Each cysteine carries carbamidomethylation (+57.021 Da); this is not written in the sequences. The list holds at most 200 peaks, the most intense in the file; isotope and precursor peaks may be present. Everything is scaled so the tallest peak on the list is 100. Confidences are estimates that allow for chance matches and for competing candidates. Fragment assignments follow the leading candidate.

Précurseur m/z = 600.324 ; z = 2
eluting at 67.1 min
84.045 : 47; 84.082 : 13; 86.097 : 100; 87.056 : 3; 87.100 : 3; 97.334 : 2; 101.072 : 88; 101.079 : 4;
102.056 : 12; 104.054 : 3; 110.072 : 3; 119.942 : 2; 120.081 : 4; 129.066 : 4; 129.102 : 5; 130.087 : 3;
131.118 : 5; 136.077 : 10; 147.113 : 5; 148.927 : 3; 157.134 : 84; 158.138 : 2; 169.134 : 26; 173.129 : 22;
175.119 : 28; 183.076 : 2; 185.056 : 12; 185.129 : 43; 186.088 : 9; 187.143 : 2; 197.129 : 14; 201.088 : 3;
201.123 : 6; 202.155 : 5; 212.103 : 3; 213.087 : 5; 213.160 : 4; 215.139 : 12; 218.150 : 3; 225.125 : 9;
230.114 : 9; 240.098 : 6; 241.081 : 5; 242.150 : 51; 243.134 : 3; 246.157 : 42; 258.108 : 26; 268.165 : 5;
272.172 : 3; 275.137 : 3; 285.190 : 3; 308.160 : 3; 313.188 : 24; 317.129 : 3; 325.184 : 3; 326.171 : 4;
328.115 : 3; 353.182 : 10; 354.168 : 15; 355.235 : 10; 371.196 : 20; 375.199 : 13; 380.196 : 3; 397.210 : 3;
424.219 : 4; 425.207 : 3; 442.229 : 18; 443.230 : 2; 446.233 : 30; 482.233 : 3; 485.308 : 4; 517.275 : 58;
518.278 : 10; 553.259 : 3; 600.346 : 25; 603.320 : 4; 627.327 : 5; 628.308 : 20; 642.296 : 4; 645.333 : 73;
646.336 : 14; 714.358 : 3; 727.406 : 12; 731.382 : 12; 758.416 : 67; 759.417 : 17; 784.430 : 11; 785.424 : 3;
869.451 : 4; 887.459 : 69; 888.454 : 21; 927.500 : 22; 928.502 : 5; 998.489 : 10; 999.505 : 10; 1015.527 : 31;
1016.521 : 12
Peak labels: y1 +R (175.119) | y2 +A (246.157) | y3 +Q[+0.9840] (375.199) | y4 +A (446.233) | y5 +A (517.275) | y6 +Q (645.333) | y7 +L (758.416) | y8 +E (887.459) | y9 +Q (1015.527) | b2 +AL (185.129) | b3 +Q (313.188) | b4 +E (442.229) | y6-17 (628.308) | y7-17(2+) (371.196) | y8-18 (869.451) | y9-17 (998.489) | b4-18 (424.219) | b4-17 (425.207) | a2 (157.134) | a3 (285.190) | int. AQ[+0.9840] (201.088) | int. EL-28 (215.139) | int. EL-18 (225.125) | int. QE-28 (230.114) | int. QE-18 (240.098) | int. LQ (242.150) | int. EL (243.134) | int. QE (258.108) | imm. E-18 (84.045) | imm. L/I (86.097) | imm. Q (101.072) | imm. E (102.056) | imm. L/I+i (87.100) | a2+i (158.138) | b4+i (443.230) | y5+i (518.278) | y6+i (646.336) | y7+i (759.417)
Interpretation: ALQELQAAQ[+0.9840]AR
How sure: 99%
Mods: deamidation on Q9
Elemental formula: C50H86N16O18
Matched intensity: 72%
Protein match: KN motif and ankyrin repeat domain-containing protein 2 (KANK2, Q63ZY3)
Position in protein: 299-309
Species: Homo sapiens
Precursor neutral mass: 1198.633 Da

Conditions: This sample is of Homo sapiens origin. Cleavage enzyme: trypsin. The experiment used HCD for fragmentation.